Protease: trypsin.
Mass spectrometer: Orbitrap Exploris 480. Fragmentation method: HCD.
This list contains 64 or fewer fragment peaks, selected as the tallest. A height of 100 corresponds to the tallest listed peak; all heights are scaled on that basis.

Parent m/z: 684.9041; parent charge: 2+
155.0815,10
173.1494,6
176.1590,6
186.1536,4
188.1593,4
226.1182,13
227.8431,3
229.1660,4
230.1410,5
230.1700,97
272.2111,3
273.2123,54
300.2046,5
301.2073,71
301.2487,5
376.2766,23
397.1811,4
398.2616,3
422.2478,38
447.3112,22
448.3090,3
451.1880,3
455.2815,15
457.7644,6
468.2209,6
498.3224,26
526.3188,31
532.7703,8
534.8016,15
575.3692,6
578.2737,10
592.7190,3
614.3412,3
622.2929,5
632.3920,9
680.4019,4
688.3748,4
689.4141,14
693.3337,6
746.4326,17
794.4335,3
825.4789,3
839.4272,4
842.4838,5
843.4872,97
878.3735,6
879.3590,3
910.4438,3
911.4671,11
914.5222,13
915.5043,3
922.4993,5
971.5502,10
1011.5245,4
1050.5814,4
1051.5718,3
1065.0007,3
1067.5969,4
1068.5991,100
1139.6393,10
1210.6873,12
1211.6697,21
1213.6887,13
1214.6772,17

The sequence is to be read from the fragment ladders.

The precursor appears at m/z 684.9041 with charge 2+; its neutral mass is 1367.794 Da.

Series: y; read from: C-terminus; start: water plus a proton (19.018):
y1 376.2766: +357.2588 = K(+229.16)
y2 447.3112: +71.0346 = A
y3 575.3692: +128.0580 = Q
y4 632.3920: +57.0228 = G
y5 689.4141: +57.0221 = G
y6 746.4326: +57.0185 = G
y7 843.4872: +97.0546 = P
y8 914.5222: +71.0350 = A
y9 971.5502: +57.0280 = G
y10 1068.5991: +97.0489 = P
Mass difference, last y ion to MH+: 300.20 = A with the terminal +229.16

Beginning at a proton (1.007), read the b ions from the N-terminus:
b1 301.2073: +300.2000 = A with the terminal +229.16
b2 398.2616: +97.0543 = P
b3 455.2815: +57.0199 = G
b4 526.3188: +71.0373 = A
b6 680.4019: +154.0831 = possibly G + P
b? 794.4335: +114.0316 = possibly N, or G + G
b? 922.4993: +128.0658 = Q
Between the last b ion and the whole peptide (MH+ - H2O): 428.29 = possibly A + K(+229.16)

We match the spectrum to (tmt)-APGAPGGGQAK(tmt), calculated mass 1367.793 Da.

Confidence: firm
Peak assignments:
  155.0815 int(PG)
  226.1182 int(PGA)
  230.1700 intact tag
  273.2123 a1+
  301.2073 b1+
  376.2766 y1+
  397.1811 int(PGGGQ)
  398.2616 b2+
  422.2478 y7++
  447.3112 y2+
  455.2815 b3+
  457.7644 y8++
  468.2209 int(PGGGQA)
  498.3224 a4+
  526.3188 b4+
  534.8016 y10++
  575.3692 y3+
  632.3920 y4+
  680.4019 b6+
  689.4141 y5+
  746.4326 y6+
  794.4335 b8+
  843.4872 y7+
  914.5222 y8+
  922.4993 b9+
  971.5502 y9+
  1051.5718 y10-NH3+
  1068.5991 y10+